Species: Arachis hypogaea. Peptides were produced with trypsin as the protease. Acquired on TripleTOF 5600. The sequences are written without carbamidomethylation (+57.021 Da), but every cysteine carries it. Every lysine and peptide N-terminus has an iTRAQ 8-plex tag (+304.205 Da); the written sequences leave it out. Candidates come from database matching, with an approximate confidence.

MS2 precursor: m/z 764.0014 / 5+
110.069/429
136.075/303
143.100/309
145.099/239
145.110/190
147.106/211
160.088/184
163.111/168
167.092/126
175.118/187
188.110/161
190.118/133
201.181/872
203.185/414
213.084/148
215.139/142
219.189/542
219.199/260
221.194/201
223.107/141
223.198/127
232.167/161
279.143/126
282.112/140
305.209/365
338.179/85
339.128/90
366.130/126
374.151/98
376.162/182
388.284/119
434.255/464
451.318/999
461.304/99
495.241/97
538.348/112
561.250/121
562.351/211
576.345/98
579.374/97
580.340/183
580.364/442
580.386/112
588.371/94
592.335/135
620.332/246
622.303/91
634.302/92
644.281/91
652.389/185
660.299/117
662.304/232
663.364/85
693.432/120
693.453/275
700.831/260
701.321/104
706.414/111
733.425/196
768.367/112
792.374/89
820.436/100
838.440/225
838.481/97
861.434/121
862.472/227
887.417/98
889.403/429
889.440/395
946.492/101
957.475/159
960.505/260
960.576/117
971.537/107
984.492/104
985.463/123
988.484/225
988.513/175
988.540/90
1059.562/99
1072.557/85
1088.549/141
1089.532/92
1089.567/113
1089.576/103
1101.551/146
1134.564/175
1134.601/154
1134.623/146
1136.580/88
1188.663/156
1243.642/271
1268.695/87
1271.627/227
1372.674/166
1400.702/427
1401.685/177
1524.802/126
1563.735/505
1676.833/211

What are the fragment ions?
110.069: immonium H | 136.075: immonium Y | 434.255: b1 | 451.318: y1 | 562.351: y2-18 | 580.364: y2 | 592.335: a2 | 620.332: b2 | 663.364: int(DDK) | 693.453: y3 | 700.831: b9^2+ | 733.425: b3 | 862.472: b4 | 1059.562: b6-18 | 1134.564: b7 | 1243.642: a8 | 1271.627: b8 | 1372.674: a9 | 1400.702: b9 | 1563.735: b10 | 1676.833: b11

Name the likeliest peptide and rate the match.
1) EWLESQGHEYIVTDDKEGPDSVLEK 0.99